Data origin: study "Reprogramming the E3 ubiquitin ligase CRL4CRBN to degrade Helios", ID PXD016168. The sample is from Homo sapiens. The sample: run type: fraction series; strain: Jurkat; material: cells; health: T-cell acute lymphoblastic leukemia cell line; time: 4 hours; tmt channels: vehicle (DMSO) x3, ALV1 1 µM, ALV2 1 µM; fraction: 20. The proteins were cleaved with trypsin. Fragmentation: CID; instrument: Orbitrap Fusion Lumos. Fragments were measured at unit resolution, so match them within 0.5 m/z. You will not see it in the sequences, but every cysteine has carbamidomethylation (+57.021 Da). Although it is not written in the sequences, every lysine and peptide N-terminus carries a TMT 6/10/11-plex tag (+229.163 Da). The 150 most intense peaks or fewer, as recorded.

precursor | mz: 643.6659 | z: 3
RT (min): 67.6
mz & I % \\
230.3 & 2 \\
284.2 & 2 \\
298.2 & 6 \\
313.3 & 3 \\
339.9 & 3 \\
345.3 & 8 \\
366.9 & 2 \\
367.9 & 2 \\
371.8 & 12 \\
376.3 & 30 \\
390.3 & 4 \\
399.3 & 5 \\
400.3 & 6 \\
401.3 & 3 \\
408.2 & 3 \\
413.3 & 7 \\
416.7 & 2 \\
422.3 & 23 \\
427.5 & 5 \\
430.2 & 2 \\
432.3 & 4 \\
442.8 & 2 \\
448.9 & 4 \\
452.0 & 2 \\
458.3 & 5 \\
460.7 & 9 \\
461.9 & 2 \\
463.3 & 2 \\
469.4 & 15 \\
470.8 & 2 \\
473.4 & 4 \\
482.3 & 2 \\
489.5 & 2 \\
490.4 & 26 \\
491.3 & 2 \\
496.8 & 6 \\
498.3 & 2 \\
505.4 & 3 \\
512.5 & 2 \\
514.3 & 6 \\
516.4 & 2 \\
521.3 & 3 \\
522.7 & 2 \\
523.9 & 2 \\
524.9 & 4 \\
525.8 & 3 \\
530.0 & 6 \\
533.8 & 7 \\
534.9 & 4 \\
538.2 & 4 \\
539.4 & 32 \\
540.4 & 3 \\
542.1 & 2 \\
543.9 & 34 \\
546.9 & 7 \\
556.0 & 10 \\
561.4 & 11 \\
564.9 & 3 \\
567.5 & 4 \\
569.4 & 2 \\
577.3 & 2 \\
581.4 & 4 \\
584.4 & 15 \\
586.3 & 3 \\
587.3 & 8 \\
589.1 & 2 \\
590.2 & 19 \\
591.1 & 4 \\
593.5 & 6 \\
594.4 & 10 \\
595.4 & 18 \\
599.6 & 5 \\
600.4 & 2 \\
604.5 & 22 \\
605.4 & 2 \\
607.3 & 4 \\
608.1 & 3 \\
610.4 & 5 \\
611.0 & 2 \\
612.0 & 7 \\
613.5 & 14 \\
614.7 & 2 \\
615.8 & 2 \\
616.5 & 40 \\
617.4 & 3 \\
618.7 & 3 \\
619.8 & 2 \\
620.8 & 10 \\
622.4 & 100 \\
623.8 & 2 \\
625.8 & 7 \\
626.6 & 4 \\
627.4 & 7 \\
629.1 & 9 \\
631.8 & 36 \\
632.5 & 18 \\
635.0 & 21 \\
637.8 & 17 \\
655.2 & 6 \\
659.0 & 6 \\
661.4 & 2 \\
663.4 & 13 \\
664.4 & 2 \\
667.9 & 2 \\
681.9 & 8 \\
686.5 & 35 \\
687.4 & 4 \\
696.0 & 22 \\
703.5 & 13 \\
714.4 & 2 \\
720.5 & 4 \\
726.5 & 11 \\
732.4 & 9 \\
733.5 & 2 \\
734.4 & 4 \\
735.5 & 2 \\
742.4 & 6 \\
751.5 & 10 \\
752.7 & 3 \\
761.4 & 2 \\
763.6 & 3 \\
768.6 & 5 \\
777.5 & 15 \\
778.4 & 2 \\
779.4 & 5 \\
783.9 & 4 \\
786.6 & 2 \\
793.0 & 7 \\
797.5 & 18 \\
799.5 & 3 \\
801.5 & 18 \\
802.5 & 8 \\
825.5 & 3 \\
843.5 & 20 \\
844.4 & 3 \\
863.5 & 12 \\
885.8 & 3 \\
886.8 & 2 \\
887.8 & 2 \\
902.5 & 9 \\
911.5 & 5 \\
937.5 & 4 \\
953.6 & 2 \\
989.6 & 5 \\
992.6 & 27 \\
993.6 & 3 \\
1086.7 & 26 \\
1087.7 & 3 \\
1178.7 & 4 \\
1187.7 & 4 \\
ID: DIHM(+15.99)TPSTDFYK, 99%
Mods: oxidation on M4
Molecular formula: C81[13C]8H135N17[15N]2O26S
Explained intensity: 42%
Protein match: Protein transport protein Sec24A (SEC24A, O95486)
Fragment ions:
376.3 → y1
539.4 → y2
686.5 → y3
801.5 → y4
902.5 → y5
989.6 → y6
1086.7 → y7
543.9 → y7^2
1187.7 → y8
594.4 → y8^2
667.9 → y9^2
793.0 → y11^2
345.3 → b1
458.3 → b2
595.4 → b3
742.4 → b4
371.8 → b4^2
843.5 → b5
422.3 → b5^2
622.4 → b9^2
696.0 → b10^2
777.5 → b11^2
825.5 → b5-H2O
556.0 → b8-H2O^2
613.5 → b9-H2O^2
637.8 → parent-H2O^3
540.4 → y2 isotope
687.4 → y3 isotope
802.5 → y4 isotope
844.4 → b5 isotope
1087.7 → y7 isotope